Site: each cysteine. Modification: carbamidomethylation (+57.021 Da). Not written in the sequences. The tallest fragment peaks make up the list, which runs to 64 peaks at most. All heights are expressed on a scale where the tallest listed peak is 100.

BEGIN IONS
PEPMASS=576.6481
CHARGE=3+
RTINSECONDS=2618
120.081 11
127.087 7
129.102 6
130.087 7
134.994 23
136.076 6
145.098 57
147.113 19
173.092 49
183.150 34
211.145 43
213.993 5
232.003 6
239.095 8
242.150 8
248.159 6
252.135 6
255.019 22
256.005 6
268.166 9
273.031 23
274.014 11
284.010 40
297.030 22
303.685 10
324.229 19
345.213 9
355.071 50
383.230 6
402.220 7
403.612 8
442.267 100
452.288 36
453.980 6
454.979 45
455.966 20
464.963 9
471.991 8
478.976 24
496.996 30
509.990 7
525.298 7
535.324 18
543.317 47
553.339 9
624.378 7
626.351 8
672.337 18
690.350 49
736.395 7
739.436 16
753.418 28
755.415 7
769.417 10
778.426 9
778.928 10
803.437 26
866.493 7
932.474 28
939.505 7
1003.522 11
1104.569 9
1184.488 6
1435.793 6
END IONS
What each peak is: 442.27 (y4) | 145.10 (a2) | 173.09 (b2) | 690.35 (y6) | 543.32 (y5) | 211.15 (int. PL) | 452.29 (int. PLLQ) | 183.15 (int. PL-28) | 932.47 (y8) | 803.44 (y7) | 324.23 (int. PLL) | 147.11 (y1) | 672.34 (y6-18) | 739.44 (y7-64) | 1003.52 (y9) | 778.93 (y14^2 13C) | 769.42 (y14-18^2) | 553.34 (int. PLLQT) | 1104.57 (y10) | 778.43 (y14^2) | 345.21 (y3) | 242.15 (a3) | 626.35 (y6-64) | 525.30 (y5-18) | 624.38 (b6) | 402.22 (y7^2) | 130.09 (y1-17) | 129.10 (y1-18) | 252.14 (b3-18) | 383.23 (b4) | 248.16 (y2)
Potential peptides:
1. ATPLLQTAEIM(ox)TPPTK, 99%
PTMs: oxidation on M11 | Monoisotopic mass: 1726.9175 Da | Precursor mass error: +2.9 ppm | Backbone bonds with an ion: 12 of 15 | Organism: Homo sapiens | Observed mass: 1726.922 Da

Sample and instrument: Sample from Homo sapiens. The digest was prepared with trypsin. MS2 fragmentation method: HCD.